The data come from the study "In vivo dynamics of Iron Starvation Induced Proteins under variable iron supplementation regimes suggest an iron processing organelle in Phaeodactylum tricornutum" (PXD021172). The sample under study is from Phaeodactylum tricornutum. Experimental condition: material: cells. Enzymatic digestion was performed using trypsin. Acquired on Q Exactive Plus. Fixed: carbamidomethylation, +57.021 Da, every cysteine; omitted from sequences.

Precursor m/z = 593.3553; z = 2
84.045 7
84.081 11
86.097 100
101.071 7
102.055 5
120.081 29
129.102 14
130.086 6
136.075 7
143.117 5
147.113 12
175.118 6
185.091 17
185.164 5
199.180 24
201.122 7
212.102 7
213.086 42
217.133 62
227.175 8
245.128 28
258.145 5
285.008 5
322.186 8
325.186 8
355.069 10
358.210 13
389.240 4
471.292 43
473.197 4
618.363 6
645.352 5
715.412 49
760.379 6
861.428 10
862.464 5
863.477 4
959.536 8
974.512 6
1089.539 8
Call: ILPFPFPNLK
Confidence: high
Calculated mass: 1184.6958 Da
Share of listed intensity explained: 69%
Backbone bonds with an ion: 5 of 9
From protein: Amine oxidase domain-containing protein (PTTT1_LOCUS4330, A0A8J9X0M0)
Organism: Phaeodactylum tricornutum
Cleavage: one end was not made by the enzyme
Order not shown by the fragments: P3-F4, P7-L9
What each peak is: imm. L/I = 86.10, internal PF-CO = 217.13, b6 = 715.41, b4 = 471.29, imm. F = 120.08, internal PF = 245.13, a2 = 199.18, y1-H2O = 129.10, y6(2+) = 358.21, y1 = 147.11, imm. K-NH3 = 84.08, internal PNL = 325.19, y8 = 959.54, b2 = 227.18, internal PN = 212.10, y5 = 618.36, y1-NH3 = 130.09